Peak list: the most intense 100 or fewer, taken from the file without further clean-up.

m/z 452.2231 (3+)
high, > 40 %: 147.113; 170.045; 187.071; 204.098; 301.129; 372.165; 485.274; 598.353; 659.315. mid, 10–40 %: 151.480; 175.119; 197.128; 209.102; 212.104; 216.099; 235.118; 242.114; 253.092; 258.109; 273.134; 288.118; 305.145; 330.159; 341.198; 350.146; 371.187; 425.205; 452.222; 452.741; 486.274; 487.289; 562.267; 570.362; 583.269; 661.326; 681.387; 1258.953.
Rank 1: YHAPNIPHDYK - 0.99
Formula: C63H87N17O17 | Monoisotopic mass: 1353.6466 Da | Explained intensity: 34% | Bond coverage: 7 of 10 | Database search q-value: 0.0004
Matched peaks: 147.113 (y1), 204.098 (y3-H2O²⁺), 273.134 (a2), 301.129 (b2), 330.159 (y5²⁺), 350.146 (internal PHD), 372.165 (b3), 425.205 (y3), 452.222 (parent³⁺), 562.267 (y4), 583.269 (b5), 659.315 (y5)

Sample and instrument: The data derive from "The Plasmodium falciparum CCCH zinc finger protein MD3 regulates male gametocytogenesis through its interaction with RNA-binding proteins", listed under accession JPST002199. Sample conditions: organism: Plasmodium falciparum. Peptides were generated by digestion with trypsin. The method of fragmentation was HCD.